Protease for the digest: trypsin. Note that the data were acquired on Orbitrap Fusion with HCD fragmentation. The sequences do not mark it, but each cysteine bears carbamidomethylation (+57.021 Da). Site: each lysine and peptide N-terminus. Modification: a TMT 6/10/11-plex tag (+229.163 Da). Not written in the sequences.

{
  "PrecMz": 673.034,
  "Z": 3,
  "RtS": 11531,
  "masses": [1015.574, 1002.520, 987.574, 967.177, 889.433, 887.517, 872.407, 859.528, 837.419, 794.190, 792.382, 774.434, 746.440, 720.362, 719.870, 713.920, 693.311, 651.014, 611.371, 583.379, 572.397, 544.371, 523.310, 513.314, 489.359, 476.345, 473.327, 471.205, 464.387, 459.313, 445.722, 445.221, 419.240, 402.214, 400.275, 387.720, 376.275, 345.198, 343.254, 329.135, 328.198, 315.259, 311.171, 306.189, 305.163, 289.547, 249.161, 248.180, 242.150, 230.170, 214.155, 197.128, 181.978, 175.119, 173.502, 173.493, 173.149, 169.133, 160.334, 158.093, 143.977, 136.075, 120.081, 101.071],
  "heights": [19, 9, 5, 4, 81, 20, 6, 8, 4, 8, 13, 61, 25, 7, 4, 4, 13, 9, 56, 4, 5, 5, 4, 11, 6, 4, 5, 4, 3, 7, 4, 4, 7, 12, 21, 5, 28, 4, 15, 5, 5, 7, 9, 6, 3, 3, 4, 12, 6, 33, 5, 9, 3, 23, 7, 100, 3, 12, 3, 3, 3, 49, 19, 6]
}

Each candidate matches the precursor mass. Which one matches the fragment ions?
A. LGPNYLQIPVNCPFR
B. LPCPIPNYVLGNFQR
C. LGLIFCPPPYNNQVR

A fits best. For the b and y ions, the match counts are 13 for A, 2 for B and 4 for C.

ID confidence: 0.99
Marked peaks: y1 175.119, y3 419.240, y5 693.311, y6 792.382, y7 889.433, y7²⁺ 445.221, y8 1002.520, b1 343.254, b2 400.275, b4 611.371, b5 774.434, b6 887.517, b7 1015.574, y1-NH3 158.093, y2-NH3 305.163, y3-NH3 402.214, y7-NH3 872.407, a1 315.259, a4 583.379, a5 746.440, a6 859.528, int. PV-CO 169.133, int. PV 197.128, int. LQ-CO 214.155, int. LQ 242.150, int. PVN 311.171, int. PVNC 471.205, immonium Q 101.071, immonium F 120.081, immonium Y 136.075, whole tag 230.170, y7²⁺+i 445.722